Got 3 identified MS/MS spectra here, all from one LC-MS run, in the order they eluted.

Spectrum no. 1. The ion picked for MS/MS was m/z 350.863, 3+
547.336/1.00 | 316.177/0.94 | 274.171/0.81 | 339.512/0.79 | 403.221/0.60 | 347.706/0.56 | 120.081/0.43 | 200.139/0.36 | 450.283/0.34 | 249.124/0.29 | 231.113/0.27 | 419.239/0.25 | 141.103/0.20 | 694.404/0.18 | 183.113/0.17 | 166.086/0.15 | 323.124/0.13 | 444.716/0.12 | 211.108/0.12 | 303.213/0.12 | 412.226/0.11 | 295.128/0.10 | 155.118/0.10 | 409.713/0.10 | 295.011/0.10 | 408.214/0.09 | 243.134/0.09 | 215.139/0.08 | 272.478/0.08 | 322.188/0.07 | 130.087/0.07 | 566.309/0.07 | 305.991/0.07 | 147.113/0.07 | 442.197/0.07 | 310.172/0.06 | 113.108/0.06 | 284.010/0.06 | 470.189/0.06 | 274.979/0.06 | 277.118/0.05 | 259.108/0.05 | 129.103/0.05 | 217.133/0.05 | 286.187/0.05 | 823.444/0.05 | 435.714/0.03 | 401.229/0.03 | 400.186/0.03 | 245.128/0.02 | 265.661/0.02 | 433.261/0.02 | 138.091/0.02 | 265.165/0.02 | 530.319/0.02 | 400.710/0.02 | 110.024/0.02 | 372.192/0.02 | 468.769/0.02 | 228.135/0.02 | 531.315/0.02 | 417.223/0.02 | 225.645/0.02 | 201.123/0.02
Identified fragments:
147.113	y1 +K
303.213	y2 +R
450.283	y3 +F
225.645	y3²⁺
547.336	y4 +P
274.171	y4²⁺
694.404	y5 +F
347.706	y5²⁺
823.444	y6 +E
412.226	y6²⁺
468.769	y7²⁺ +L
228.135	b2 +NL
129.103	y1-H2O
130.087	y1-NH3
286.187	y2-NH3
433.261	y3-NH3
217.133	y3-NH3²⁺
265.661	y4-NH3²⁺
403.221	y6-H2O²⁺
211.108	b2-NH3
200.139	a2
215.139	internal LE-CO
243.134	internal LE
245.128	internal FP
249.124	internal EF-CO
259.108	internal EF-H2O
277.118	internal EF
401.229	internal PFR
120.081	imm. F
Top hit: NLEFPFRK 0.99

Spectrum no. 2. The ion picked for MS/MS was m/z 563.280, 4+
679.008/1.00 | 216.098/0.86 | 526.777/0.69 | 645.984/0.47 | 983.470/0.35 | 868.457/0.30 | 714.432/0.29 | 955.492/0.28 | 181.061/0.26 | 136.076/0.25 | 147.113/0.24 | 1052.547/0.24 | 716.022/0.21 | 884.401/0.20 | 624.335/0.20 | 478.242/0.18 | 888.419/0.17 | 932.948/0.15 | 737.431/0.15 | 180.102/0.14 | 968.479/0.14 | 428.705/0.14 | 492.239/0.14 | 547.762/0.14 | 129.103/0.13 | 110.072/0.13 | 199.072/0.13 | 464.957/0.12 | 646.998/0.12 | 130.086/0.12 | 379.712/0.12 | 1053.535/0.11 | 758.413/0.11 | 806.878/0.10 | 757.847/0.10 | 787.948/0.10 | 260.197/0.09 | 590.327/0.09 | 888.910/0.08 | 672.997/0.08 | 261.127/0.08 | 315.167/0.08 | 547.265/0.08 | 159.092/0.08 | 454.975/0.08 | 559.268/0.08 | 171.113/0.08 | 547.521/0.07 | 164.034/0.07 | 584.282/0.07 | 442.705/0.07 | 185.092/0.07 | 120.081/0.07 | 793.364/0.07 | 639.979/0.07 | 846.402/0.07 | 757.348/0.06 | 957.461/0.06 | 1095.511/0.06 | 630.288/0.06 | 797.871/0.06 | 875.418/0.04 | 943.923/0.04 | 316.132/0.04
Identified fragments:
147.113	y1 +K
260.197	y2 +L
624.335	y5 +SNY
868.457	y7 +ML
955.492	y8 +S
1052.547	y9 +P
526.777	y9²⁺
932.948	y15²⁺
968.479	y16²⁺ +A
645.984	y16³⁺
679.008	y17³⁺ +V
216.098	b2 +SQ
315.167	b3 +V
757.348	b13²⁺
129.103	y1-H2O
130.086	y1-NH3
199.072	b2-NH3
171.113	internal VA
185.092	internal PS
316.132	internal PSM
547.265	internal ENRF
630.288	internal PSMLSN
110.072	imm. H
120.081	imm. F
136.076	imm. Y
757.847	b13²⁺ 13C
Top hit: SQVAEENRFHPSMLSNYLK 0.99

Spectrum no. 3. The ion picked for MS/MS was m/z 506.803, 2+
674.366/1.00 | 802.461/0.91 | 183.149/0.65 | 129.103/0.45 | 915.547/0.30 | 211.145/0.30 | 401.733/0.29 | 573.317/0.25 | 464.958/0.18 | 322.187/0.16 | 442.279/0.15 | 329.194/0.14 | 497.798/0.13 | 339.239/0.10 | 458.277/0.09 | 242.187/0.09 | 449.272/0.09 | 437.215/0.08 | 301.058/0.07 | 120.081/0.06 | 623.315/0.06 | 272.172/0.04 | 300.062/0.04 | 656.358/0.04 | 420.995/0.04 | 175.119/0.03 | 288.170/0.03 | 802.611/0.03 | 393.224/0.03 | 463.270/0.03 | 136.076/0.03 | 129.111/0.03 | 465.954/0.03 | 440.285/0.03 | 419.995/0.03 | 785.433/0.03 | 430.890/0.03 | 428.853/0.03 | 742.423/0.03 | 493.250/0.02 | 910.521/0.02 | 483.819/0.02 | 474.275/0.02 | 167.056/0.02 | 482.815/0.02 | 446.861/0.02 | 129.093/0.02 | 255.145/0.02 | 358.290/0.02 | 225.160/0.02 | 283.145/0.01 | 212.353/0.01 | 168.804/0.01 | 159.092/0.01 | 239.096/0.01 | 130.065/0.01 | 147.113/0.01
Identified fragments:
175.119	y1 +R
272.172	y2 +P
329.194	y3 +G
442.279	y4 +L
573.317	y5 +M
674.366	y6 +T
802.461	y7 +K
401.733	y7²⁺
915.547	y8 +L
458.277	y8²⁺
211.145	b2 +PL
339.239	b3 +K
440.285	b4 +T
255.145	y2-NH3
656.358	y6-H2O
785.433	y7-NH3
393.224	y7-NH3²⁺
449.272	y8-H2O²⁺
183.149	a2
497.798	parent-H2O²⁺
242.187	internal LK
474.275	internal LKTM
Top hit: PLKTMLGPR 0.99

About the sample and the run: The sample was sourced from Homo sapiens. The experiment used HCD for fragmentation.